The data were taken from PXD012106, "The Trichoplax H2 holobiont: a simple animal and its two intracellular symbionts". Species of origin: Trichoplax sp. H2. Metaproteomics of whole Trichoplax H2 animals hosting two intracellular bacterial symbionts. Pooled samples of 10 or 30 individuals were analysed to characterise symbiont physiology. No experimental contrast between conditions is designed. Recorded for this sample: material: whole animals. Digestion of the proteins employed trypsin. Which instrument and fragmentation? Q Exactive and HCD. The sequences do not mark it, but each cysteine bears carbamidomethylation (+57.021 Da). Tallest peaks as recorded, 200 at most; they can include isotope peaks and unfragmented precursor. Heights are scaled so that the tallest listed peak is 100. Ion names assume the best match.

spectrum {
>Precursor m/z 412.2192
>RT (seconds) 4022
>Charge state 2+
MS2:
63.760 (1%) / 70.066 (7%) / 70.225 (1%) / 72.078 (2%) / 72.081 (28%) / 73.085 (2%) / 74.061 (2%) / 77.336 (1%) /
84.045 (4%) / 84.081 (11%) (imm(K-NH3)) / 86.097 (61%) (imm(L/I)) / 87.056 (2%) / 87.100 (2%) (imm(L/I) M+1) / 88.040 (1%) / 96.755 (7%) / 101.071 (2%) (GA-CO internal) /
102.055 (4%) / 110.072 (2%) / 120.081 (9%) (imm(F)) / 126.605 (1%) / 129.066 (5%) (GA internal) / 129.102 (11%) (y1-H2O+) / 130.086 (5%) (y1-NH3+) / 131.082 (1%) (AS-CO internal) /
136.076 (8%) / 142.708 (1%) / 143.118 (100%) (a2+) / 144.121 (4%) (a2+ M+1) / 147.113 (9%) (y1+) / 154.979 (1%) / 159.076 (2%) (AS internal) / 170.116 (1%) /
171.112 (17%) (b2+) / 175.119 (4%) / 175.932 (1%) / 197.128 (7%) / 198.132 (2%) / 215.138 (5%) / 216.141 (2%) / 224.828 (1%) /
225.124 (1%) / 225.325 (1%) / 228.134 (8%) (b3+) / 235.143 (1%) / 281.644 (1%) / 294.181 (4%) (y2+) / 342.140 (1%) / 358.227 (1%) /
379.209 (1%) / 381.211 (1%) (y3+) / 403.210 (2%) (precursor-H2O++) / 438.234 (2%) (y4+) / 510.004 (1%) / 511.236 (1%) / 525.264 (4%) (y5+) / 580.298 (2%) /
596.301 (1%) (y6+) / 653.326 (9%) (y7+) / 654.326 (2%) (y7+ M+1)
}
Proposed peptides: {"GLGASGSFK": "confident, 99%"}
Formula: C36H58N10O12 | Intensity explained: 71% | Bond coverage: 7 of 8 | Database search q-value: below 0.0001 | Observed mass: 822.424 Da | Stretches of unproven order: G1-L2